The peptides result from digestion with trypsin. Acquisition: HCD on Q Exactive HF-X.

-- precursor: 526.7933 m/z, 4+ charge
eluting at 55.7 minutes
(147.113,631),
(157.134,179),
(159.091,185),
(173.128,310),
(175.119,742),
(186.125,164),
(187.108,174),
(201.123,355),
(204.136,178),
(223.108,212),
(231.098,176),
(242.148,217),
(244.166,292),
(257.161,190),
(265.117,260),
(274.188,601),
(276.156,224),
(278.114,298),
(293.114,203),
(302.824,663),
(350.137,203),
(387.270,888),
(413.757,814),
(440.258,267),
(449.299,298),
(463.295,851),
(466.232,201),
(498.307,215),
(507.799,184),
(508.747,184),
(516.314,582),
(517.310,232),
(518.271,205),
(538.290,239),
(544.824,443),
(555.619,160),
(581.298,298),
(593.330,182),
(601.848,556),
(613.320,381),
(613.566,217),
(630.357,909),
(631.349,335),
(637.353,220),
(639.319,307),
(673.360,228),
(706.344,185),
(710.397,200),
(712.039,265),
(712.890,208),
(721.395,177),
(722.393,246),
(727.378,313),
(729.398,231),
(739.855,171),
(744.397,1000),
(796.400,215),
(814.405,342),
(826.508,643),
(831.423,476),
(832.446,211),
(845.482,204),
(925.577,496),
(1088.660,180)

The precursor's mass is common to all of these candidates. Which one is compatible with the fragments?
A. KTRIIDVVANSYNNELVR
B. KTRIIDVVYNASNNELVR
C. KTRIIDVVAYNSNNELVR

Option B: KTRIIDVVYNASNNELVR. For the b and y ions, the match counts are 10 for A, 14 for B and 11 for C.

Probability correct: 99%
Fragment assignments: 744.397 is y6, 630.357 is y5, 387.270 is y3, 463.295 is b8++, 413.757 is b7++, 175.119 is y1, 826.508 is b7, 274.188 is y2, 516.314 is y4, 601.848 is b10++, 925.577 is b8, 831.423 is y7, 544.824 is b9++, 613.320 is y5-NH3, 814.405 is y7-NH3, 727.378 is y6-NH3, 278.114 is int YN, 729.398 is b13-NH3++, 498.307 is y4-H2O, 257.161 is y2-NH3, 593.330 is b10-NH3++, 1088.660 is b9